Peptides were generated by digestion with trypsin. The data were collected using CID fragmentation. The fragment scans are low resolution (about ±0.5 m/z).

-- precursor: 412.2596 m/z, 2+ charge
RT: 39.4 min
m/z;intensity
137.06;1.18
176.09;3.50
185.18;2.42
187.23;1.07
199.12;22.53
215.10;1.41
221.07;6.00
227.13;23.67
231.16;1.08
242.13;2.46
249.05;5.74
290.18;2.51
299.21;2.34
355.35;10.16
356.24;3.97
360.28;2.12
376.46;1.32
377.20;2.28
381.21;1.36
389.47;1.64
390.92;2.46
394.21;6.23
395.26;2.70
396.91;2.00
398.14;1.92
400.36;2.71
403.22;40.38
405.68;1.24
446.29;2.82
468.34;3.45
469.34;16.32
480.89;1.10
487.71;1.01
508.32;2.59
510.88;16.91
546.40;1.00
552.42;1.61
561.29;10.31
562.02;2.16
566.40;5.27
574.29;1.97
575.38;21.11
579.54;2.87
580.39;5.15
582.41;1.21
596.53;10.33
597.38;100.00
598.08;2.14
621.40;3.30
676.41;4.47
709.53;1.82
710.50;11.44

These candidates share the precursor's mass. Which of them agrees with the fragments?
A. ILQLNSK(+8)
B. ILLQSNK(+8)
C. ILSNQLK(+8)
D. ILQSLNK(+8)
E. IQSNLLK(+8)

The answer is A, ILQLNSK(+8).

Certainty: confident
Assigned peaks: 242.13 = y2, 356.24 = y3, 469.34 = y4, 597.38 = y5, 299.21 = y5 2+, 710.50 = y6, 227.13 = b2, 355.35 = b3, 468.34 = b4, 582.41 = b5, 580.39 = y5-NH3, 199.12 = a2, 403.22 = parent-H2O 2+